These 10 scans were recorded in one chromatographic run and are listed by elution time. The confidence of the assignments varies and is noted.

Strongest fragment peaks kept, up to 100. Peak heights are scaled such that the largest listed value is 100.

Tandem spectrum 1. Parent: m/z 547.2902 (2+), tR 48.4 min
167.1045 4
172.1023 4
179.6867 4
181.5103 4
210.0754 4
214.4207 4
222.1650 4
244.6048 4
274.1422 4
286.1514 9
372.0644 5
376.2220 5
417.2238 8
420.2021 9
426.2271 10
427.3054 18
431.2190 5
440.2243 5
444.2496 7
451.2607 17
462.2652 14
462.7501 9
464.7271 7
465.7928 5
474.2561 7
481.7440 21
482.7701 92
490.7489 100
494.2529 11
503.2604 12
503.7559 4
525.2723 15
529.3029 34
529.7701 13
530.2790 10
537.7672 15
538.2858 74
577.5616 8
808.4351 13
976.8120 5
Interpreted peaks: no ion series assigned
Putative peptide: no confident match
Measured neutral mass: 1092.566 Da

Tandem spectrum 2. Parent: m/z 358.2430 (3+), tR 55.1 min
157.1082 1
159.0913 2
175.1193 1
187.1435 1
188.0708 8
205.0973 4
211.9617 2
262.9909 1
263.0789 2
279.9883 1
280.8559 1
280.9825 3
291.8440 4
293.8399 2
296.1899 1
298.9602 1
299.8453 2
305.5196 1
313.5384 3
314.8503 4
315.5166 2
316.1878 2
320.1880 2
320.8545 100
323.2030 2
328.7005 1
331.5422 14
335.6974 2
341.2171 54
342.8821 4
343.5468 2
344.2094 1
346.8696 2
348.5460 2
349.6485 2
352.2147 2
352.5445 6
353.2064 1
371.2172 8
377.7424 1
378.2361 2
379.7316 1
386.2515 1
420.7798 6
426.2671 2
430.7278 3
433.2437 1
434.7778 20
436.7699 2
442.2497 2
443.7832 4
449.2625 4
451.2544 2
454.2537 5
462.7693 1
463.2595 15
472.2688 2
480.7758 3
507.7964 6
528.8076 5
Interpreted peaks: no ion series assigned
Putative peptide: unknown
Measured neutral mass: 1071.707 Da

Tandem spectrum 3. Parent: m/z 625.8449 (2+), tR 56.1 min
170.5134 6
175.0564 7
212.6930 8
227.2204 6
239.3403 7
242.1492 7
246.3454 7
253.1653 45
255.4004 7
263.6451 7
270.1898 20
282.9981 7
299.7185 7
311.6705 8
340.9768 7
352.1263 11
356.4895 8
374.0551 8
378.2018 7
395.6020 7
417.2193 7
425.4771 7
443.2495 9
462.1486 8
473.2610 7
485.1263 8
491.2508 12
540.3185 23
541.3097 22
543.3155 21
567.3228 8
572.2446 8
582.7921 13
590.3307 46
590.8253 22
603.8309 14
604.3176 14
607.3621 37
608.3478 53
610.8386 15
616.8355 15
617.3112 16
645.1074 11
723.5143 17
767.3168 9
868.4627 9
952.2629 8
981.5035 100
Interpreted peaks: no ion series assigned
Putative peptide: no reliable match
Measured neutral mass: 1249.675 Da

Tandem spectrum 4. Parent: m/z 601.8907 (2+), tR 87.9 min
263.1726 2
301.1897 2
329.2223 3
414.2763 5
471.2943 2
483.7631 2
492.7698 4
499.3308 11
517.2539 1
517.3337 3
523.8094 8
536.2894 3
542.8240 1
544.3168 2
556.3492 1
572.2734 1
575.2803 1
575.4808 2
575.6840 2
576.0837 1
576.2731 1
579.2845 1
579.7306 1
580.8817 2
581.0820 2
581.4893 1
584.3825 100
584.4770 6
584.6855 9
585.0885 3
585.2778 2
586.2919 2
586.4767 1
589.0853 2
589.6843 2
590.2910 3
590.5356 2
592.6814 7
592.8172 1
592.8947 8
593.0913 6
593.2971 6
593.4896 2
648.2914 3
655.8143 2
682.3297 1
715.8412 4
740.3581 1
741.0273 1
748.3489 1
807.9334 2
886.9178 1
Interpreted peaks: no ion series assigned
Putative peptide: no peptide assigned
Measured neutral mass: 1201.767 Da

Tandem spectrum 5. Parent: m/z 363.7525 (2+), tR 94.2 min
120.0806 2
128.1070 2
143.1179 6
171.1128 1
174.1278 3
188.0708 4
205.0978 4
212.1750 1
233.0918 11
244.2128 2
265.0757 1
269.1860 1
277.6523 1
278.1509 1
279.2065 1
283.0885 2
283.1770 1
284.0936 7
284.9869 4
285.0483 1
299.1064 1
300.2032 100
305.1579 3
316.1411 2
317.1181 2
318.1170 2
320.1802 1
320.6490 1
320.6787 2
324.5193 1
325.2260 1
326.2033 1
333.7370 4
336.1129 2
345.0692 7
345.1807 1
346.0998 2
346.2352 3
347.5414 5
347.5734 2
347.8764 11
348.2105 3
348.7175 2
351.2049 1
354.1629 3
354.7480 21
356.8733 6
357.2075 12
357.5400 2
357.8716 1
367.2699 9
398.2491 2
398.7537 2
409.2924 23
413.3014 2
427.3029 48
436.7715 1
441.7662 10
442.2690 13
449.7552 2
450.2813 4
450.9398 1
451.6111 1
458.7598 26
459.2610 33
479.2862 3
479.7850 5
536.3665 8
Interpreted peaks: no ion series assigned
Putative peptide: not identified
Measured neutral mass: 725.490 Da

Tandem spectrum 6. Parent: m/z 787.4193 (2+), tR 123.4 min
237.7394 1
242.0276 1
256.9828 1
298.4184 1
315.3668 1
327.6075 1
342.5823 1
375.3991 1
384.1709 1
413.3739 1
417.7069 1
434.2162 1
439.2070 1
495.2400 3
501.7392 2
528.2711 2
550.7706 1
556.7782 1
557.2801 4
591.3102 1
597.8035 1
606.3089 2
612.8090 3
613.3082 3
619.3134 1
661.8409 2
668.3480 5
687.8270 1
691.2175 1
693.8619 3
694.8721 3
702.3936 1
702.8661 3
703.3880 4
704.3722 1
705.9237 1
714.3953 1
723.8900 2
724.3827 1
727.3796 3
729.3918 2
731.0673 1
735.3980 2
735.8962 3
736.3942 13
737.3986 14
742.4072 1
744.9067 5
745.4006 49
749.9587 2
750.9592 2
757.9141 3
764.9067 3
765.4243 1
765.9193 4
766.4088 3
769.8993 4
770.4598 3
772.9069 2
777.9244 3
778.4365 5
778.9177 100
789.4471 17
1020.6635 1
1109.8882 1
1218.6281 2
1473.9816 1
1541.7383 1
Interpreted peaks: no ion series assigned
Putative peptide: unknown
Measured neutral mass: 1572.824 Da

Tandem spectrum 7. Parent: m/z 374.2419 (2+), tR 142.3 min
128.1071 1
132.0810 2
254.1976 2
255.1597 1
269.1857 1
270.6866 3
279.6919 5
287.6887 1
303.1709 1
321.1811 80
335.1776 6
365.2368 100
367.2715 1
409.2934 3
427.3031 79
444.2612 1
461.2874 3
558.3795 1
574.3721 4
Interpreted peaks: no ion series assigned
Putative peptide: unassigned
Measured neutral mass: 746.469 Da

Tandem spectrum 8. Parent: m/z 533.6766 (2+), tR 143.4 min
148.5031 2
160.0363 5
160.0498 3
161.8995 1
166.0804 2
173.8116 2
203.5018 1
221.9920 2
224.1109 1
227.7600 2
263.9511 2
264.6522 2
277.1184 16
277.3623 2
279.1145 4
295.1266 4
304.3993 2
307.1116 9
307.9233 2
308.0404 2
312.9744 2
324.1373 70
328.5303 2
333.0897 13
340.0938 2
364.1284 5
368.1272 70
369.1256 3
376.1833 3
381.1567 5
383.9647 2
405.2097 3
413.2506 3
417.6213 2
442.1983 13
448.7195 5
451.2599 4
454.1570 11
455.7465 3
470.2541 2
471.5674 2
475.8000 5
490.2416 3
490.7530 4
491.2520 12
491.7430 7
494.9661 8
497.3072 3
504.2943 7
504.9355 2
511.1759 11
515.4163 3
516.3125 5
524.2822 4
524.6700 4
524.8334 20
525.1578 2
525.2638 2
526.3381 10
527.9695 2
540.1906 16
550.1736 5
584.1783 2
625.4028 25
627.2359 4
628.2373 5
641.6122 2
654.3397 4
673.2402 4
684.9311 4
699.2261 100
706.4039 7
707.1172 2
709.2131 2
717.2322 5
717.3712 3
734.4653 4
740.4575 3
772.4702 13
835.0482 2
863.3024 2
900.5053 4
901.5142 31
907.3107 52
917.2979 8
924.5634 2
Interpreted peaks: no ion series assigned
Putative peptide: not identified
Measured neutral mass: 1065.339 Da

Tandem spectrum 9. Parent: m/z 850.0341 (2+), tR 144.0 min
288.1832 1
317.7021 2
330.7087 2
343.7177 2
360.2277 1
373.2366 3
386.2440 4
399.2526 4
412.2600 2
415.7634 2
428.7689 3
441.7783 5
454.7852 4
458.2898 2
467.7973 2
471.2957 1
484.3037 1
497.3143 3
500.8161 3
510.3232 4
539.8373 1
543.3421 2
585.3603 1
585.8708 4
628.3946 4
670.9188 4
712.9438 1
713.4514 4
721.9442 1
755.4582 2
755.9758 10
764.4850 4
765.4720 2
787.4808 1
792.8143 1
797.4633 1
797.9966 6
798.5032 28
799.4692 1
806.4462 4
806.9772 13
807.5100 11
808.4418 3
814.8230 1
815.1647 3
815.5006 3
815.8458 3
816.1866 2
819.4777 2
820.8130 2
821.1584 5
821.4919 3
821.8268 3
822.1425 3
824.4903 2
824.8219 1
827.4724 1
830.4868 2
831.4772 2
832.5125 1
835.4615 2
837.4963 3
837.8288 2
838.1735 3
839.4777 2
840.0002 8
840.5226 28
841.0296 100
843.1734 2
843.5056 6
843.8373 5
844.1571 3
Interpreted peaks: no ion series assigned
Putative peptide: unknown
Measured neutral mass: 1698.054 Da

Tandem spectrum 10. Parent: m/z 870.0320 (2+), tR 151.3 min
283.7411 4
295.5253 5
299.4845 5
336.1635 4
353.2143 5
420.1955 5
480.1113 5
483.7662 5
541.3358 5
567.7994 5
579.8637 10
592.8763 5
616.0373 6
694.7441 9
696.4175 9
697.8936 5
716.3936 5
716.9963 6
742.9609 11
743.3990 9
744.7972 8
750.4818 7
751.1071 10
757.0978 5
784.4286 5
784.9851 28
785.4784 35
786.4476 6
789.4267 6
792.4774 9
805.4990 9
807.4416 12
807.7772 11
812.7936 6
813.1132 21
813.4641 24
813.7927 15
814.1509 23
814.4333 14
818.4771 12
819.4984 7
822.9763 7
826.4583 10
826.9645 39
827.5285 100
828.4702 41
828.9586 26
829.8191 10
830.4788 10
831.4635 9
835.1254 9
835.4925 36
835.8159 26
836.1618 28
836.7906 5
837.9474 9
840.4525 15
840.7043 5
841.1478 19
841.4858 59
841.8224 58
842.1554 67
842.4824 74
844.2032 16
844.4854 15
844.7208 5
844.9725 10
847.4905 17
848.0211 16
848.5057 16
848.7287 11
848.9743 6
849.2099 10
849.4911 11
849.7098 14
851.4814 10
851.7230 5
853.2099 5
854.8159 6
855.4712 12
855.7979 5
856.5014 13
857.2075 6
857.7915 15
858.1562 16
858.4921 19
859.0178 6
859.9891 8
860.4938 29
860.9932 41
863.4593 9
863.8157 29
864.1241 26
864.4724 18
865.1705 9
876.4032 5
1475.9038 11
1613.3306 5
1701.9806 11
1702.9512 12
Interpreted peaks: no ion series assigned
Putative peptide: unknown
Measured neutral mass: 1738.049 Da

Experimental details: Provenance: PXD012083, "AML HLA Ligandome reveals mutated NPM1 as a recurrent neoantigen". The sample was prepared from Homo sapiens. Conditions of this sample: material: peripheral blood mononuclear cells; clinical group: acute myeloid leukemia; extract: HLA-bound peptides (immunoprecipitation). Protease treatment was omitted before the peptides were measured. Fragmentation mode: CID.